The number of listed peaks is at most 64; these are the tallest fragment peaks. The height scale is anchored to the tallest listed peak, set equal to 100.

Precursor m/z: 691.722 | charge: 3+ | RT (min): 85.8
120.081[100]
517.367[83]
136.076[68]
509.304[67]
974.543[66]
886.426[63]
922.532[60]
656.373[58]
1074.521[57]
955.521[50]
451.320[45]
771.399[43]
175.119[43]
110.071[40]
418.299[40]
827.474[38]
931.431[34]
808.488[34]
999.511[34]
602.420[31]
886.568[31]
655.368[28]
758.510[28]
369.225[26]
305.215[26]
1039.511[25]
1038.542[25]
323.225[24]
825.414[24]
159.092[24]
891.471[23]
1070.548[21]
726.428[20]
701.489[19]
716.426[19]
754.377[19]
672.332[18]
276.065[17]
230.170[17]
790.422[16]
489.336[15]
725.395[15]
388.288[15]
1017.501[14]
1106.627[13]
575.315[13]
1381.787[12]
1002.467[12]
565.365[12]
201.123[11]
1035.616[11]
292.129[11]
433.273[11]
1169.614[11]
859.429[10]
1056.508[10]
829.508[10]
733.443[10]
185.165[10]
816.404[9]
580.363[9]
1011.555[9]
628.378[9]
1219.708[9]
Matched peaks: 120.08 is Imm-F, 136.08 is Imm-Y, 175.12 is y1, 305.22 is cleaved tag, 418.30 is b1, 517.37 is b2, 726.43 is y7-CH4SO, 790.42 is y7, 808.49 is b4, 827.47 is y8-CH4SO, 891.47 is y8, 922.53 is b5, 974.54 is y9-CH4SO, 1035.62 is b6, 1038.54 is y9
First choice: [+304.2071]-LVYQNIFTAM[+15.9949]QAVVR (prob. 95%)
Mods: a TMTpro tag on the N-terminus and oxidation on M10 | Elemental formula: C88[13C]7H154N22[15N]2O25S | Cleavages seen: 8 of 14 | Source protein: Guanine nucleotide-binding protein subunit alpha-11 (Gna11, Q9JID2) | Protein positions: 78-92 | Taxon: Rattus norvegicus | Precursor neutral mass: 2072.144 Da

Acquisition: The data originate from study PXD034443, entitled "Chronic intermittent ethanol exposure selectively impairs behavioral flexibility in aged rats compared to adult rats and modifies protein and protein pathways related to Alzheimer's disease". Sample species: Rattus norvegicus. Recorded for this sample: material: hippocampus; time: young adult (8 weeks old at start); tmt mix: ethanol gavage and water gavage rats; fraction: 20. Digestion enzyme: trypsin. The data come from Q Exactive HF.